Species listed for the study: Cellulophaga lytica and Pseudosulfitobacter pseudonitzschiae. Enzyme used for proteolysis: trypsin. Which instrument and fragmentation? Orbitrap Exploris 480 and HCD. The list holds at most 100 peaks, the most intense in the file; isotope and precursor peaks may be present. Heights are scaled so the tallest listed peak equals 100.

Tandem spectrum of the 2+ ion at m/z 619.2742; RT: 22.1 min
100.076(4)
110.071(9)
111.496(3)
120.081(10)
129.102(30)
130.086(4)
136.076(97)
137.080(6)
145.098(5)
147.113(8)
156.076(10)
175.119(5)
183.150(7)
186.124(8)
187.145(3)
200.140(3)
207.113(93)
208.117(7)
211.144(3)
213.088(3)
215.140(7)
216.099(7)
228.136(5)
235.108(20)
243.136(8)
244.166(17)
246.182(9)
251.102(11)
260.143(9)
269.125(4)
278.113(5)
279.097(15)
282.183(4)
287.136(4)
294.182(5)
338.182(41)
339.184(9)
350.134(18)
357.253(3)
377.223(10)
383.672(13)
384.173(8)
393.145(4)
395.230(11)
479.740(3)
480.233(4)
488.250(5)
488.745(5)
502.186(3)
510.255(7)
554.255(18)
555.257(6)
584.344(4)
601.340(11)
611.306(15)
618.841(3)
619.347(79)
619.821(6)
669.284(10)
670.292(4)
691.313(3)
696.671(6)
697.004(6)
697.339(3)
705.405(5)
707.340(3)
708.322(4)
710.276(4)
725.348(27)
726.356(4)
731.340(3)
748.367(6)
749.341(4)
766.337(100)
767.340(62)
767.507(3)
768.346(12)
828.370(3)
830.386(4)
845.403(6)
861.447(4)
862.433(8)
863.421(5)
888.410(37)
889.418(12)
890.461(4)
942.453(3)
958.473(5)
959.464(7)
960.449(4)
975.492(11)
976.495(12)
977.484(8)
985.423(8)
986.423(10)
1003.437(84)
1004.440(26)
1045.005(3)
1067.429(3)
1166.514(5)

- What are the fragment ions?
  147.113 (y1 +K), 294.182 (y2 +F), 395.230 (y3 +T), 510.255 (y4 +D), 611.306 (y5 +T), 725.348 (y6 +N), 888.410 (y7 +Y), 1003.437 (y8 +D), 235.108 (b2 +AY), 350.134 (b3 +D), 129.102 (y1-H2O), 130.086 (y1-NH3), 707.340 (y6-H2O), 708.322 (y6-NH3), 985.423 (y8-H2O), 710.276 (b6-H2O), 207.113 (a2), 216.099 (NT internal), 251.102 (YD-CO internal), 278.113 (YN internal), 279.097 (YD internal), 120.081 (immonium F), 136.076 (immonium Y), 137.080 (immonium Y isotope), 208.117 (a2 isotope), 726.356 (y6 isotope), 889.418 (y7 isotope), 1004.440 (y8 isotope)

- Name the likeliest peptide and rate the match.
  #1 AYDYNTDTFK [99%]